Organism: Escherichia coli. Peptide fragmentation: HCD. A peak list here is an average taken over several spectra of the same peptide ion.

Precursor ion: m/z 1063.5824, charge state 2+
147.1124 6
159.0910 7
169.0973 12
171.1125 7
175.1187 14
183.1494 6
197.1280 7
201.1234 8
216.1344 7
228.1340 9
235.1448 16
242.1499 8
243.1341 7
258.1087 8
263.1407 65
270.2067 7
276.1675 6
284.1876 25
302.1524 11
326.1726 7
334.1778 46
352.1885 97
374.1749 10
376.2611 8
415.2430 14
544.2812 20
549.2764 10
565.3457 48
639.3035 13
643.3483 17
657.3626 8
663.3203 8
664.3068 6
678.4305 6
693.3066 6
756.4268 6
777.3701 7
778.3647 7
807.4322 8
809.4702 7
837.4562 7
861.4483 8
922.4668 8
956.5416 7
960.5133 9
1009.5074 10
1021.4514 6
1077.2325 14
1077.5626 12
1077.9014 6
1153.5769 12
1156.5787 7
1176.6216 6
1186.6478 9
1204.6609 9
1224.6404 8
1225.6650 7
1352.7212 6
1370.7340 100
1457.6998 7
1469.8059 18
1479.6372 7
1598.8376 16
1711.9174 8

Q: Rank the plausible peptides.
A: IGIMLEVPSMVFMLPHLAK
Reliability: 99%
Other possibilities: none found

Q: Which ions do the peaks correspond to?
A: 147.1124 = y1, 171.1125 = b2, 201.1234 = y2-NH3, 302.1524 = internal-GIM, 326.1726 = internal-EVP, 374.1749 = internal-MLE, 415.2430 = b4, 565.3457 = y5, 657.3626 = b6, 678.4305 = y6, 693.3066 = internal-PSMVFM, 756.4268 = b7, 809.4702 = y7, 956.5416 = y8, 1186.6478 = y10, 1352.7212 = y12-H2O, 1370.7340 = y12, 1469.8059 = y13, 1598.8376 = y14, 1711.9174 = y15

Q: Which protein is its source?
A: Phosphoenolpyruvate-dependent phosphotransferase system (ptsP, P37177), residues 592 to 610.

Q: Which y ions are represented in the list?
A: y1, y5, y6, y7, y8, y10, y12, y13, y14 and y15.